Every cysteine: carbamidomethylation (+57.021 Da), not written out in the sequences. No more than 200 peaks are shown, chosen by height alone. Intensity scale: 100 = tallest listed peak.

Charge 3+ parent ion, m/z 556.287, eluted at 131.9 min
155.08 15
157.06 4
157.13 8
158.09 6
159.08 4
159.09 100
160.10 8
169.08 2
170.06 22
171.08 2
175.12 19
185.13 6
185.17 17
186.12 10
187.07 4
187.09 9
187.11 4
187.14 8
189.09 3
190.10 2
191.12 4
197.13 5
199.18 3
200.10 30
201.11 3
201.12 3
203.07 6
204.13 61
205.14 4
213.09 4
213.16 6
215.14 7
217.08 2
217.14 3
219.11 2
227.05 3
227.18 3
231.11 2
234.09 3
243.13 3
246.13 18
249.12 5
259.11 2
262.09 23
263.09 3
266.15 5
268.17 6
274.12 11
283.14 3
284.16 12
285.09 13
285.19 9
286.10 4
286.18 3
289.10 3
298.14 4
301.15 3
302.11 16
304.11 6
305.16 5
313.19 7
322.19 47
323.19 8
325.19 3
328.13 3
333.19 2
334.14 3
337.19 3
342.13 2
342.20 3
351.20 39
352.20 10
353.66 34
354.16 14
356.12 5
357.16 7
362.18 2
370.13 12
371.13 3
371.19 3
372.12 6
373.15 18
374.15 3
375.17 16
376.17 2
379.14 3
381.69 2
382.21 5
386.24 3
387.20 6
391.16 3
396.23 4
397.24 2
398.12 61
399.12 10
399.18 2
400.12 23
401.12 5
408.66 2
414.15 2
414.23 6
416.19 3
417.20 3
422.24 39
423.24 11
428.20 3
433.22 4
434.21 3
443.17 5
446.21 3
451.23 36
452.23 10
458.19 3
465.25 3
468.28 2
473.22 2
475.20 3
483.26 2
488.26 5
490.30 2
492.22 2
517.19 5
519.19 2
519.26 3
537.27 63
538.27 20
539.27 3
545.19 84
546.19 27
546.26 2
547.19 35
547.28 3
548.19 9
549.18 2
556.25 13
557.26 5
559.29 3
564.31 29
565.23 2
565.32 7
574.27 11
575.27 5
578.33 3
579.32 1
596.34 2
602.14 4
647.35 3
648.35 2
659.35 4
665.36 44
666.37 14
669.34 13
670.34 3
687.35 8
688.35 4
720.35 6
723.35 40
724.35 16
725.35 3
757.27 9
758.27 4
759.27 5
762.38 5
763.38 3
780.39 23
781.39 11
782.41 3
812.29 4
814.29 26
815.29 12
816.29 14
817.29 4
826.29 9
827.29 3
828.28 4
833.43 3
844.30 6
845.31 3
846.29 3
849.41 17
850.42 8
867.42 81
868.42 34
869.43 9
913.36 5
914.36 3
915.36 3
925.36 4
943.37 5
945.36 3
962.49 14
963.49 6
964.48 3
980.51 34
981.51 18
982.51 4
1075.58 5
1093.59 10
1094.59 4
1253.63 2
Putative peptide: GAALTCILSDTLEFR
Match probability: 0.99
PTMs: only the fixed ones | Molecular formula: C72H119N19O24S | Calculated mass: 1665.8396 Da | Backbone bonds with an ion: 12 of 14 | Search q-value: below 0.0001 | Protein: inorganic diphosphatase (ppaC, Q5LNQ6) | Position in protein: 140-154 | Organism: Ruegeria pomeroyi | Precursor neutral mass: 1665.839 Da
Assignments:
y1-NH3	158.09
y1	175.12
b3	200.10
b3 iso1	201.11
int. ALT-H2O	268.17
a4	285.19
int. SDT-H2O	286.10
int. ALT	286.18
int. SDT	304.11
y2-NH3	305.16
b4	313.19
y2	322.19
y2 iso1	323.19
y5(2+)	333.19
int. LTC-H2O	357.16
int. LTC	375.17
int. LTC iso1	376.17
y6-H2O(2+)	381.69
a5	386.24
b5-H2O	396.23
b5	414.23
int. LSDT	417.20
y3-H2O	433.22
int. ALTC	446.21
y3	451.23
y3 iso1	452.23
int. LTCI	488.26
y4	564.31
y4 iso1	565.32
b6	574.27
b6 iso1	575.27
y5-H2O	647.35
y5-H2O iso1	648.35
a7	659.35
y5	665.36
y5 iso1	666.37
b7-H2O	669.34
b7-H2O iso1	670.34
b7	687.35
b7 iso1	688.35
y6-H2O	762.38
y6-H2O iso1	763.38
y6	780.39
y6 iso1	781.39
y7-H2O	849.41
y7-H2O iso1	850.42
y7	867.42
y7 iso1	868.42
y7 iso2	869.43
y8-H2O	962.49
y8-H2O iso1	963.49
y8-H2O iso2	964.48
y8	980.51
y8 iso1	981.51
y8 iso2	982.51
y9-H2O	1075.58
y9	1093.59
y9 iso1	1094.59
y10	1253.63

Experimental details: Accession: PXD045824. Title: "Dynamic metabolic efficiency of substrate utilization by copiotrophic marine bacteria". Species listed for the study: Alteromonas macleodii and Ruegeria pomeroyi DSS-3. Experimental condition: strain: DSS-3; material: cells; medium: acetate. Cleavage enzyme: trypsin. Note that the instrument was Orbitrap Fusion.